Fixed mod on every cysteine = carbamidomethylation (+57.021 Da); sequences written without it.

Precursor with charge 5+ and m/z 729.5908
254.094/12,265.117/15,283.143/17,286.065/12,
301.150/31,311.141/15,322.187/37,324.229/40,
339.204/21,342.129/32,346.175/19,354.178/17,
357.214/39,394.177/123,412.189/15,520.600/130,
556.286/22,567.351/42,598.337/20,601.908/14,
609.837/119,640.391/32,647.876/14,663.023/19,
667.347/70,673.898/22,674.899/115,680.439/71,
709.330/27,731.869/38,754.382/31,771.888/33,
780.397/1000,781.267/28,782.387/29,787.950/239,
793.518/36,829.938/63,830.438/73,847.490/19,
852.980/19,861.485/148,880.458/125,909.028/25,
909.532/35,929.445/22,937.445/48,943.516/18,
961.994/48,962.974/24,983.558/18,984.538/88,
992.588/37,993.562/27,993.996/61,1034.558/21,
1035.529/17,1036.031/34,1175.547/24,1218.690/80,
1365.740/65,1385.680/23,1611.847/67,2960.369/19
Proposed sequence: DLKPIILGIRDNPEFYTVPEDSMETIGGVLRR [very likely]
Modified residues: none
Chemical formula: C162H263N43O50S
Matched intensity: 75%
Backbone bonds with an ion: 13 of 31
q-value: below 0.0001
From protein: Uncharacterized protein (LtaPh_2206691, A0A640KGV0)
Location: 120-151
Precursor neutral mass: 3642.918 Da
Order taken from the database: D1-K3, P4-I5, G8-N12, P13-E14, S22-R32
Assignments:
* 265.12 = int. YT
* 283.14 = int. FY-CO
* 311.14 = int. FY
* 324.23 = int. PII
* 339.20 = b3-H2O
* 342.13 = int. PED
* 357.21 = b3
* 394.18 = int. FYT-H2O
* 412.19 = int. FYT
* 520.60 = y14+++
* 567.35 = b5
* 609.84 = y11++
* 640.39 = y6-NH3
* 667.35 = y12++
* 674.90 = b12++
* 680.44 = b6
* 731.87 = y13++
* 771.89 = y14-NH3++
* 780.40 = y14++
* 787.95 = b14++
* 793.52 = b7
* 829.94 = y15++
* 830.44 = y15++ isotope
* 852.98 = b15-NH3++
* 861.49 = b15++
* 880.46 = y16++
* 961.99 = y17++
* 983.56 = y9-NH3
* 984.54 = b17-H2O++
* 1034.56 = b18-NH3++
* 1035.53 = y18++
* 1036.03 = y18++ isotope

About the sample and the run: The study covers Leishmania tarentolae and Trypanosoma cruzi cruzi. Proteolysis was carried out with trypsin. Measured on Q Exactive (HCD).